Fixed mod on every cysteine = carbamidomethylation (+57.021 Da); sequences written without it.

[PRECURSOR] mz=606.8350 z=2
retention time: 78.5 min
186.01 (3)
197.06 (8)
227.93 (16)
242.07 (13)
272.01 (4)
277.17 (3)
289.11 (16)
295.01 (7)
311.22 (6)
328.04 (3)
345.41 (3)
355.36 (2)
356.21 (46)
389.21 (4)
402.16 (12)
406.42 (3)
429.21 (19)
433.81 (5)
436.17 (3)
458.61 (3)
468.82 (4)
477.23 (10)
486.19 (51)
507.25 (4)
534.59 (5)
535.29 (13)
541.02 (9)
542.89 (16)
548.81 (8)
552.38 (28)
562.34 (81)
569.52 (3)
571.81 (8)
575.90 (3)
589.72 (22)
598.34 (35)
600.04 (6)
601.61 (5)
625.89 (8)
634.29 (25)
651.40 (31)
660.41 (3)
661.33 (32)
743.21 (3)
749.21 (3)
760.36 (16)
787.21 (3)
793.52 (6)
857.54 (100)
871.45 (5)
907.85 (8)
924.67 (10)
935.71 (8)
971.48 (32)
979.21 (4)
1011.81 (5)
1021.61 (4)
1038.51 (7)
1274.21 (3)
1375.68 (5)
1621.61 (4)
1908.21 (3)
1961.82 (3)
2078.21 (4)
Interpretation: AGINPVVCINR (99%)
Modified residues: only the fixed ones
Chemical formula: C51H89N17O15S
Bond coverage: 9 of 10
Protein: Formate-tetrahydrofolate ligase (fhs, A0A975BTN9)
Residues the ladder does not order: A1-G2
Marked peaks: 242.07 (b3); 272.01 (y2-NH3); 289.11 (y2); 328.04 (a4); 356.21 (b4); 402.16 (y3); 429.21 (y7²⁺); 436.17 (b5-NH3); 486.19 (y8²⁺); 535.29 (b6-NH3); 542.89 (y9²⁺); 552.38 (b6); 562.34 (y4); 634.29 (b7-NH3); 651.40 (b7); 661.33 (y5); 760.36 (y6); 793.52 (b8-H2O); 857.54 (y7); 924.67 (b9); 971.48 (y8); 1021.61 (b10-NH3); 1038.51 (b10)

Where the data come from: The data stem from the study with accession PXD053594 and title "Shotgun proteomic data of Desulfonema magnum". The origin of the sample is Desulfonema magnum str. Montpellier. Conditions of this sample: material: cells; medium: 4-hydroxybenzoate; extract: whole-cell lysate, in-solution tryptic digest (shotgun). Peptides were generated by digestion with trypsin. What were the spectra measured on? Bruker Daltonics amaZon series. Fragment m/z values are accurate only to about 0.5.